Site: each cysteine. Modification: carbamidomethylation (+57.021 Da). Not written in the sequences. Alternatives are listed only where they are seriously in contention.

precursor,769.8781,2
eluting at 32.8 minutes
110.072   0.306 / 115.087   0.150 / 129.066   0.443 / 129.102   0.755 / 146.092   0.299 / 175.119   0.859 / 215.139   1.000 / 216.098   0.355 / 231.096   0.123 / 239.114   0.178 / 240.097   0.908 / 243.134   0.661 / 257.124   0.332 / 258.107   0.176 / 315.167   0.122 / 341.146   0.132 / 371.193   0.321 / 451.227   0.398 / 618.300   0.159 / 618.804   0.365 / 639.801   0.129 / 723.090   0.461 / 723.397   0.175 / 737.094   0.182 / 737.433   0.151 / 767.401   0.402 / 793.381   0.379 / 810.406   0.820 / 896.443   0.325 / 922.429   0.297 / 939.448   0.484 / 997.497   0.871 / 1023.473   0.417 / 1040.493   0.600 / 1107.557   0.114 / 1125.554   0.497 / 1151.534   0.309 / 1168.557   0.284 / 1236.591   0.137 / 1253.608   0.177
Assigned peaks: 175.119 y1; 451.227 y3; 810.406 y6; 939.448 y7; 1040.493 y8; 1168.557 y9; 243.134 b2; 371.193 b3; 618.300 b10^2; 793.381 y6-NH3; 922.429 y7-NH3; 1023.473 y8-NH3; 1151.534 y9-NH3; 639.801 y10-H2O^2; 215.139 a2; 231.096 internal TE; 240.097 internal EQ-H2O; 257.124 internal QQ; 258.107 internal EQ
Candidate: IEQQTESTK[Carbamyl]FER - 85%
Modifications: carbamylation on K9 | Molecular formula: C64H103N19O25 | Share of listed intensity explained: 57% | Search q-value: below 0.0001 | Protein: EF-hand domain-containing protein (DPMN_123039, A0A9D4GTP7) | Stretches of unproven order: I1-E2, S7-K9

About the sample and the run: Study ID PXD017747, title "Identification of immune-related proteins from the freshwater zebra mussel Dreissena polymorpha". Organism of origin: Dreissena polymorpha. Protease: trypsin. Run on Q Exactive HF.